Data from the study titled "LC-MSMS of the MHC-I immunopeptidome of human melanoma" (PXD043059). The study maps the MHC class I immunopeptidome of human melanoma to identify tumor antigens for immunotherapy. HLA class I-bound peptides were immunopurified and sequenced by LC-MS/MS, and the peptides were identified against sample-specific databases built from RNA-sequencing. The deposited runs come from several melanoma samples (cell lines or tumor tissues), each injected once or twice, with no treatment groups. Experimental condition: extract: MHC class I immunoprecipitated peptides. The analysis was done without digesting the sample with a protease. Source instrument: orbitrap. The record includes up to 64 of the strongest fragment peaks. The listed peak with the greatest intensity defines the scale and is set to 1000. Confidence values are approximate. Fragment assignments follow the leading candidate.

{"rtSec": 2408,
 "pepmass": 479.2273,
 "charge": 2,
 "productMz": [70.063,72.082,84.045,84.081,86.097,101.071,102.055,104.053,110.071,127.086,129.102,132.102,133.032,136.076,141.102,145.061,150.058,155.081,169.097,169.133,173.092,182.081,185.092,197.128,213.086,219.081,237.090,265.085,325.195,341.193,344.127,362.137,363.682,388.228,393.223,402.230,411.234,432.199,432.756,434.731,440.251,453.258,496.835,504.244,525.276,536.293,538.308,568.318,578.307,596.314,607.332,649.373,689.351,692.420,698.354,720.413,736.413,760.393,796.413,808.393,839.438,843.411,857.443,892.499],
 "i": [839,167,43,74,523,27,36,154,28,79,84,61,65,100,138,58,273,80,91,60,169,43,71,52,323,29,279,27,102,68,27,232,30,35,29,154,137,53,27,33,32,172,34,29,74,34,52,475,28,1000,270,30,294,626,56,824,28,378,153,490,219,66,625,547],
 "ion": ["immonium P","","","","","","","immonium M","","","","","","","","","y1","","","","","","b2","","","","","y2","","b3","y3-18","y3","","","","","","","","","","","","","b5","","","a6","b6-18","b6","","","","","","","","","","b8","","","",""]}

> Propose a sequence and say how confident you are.
SPRPSAPDM, probability 99%

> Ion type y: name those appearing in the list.
y1, y2 and y3.

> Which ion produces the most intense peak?
m/z: 596.314 | Ion: b6 | Description: the first 6 residues (SPRPSA), charge 1+

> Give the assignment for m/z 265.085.
You are looking at y2 at m/z 265.085, which corresponds to the last 2 residues (DM), charge 1+.

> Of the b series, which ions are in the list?
b2, b3, b5, b6 and b8.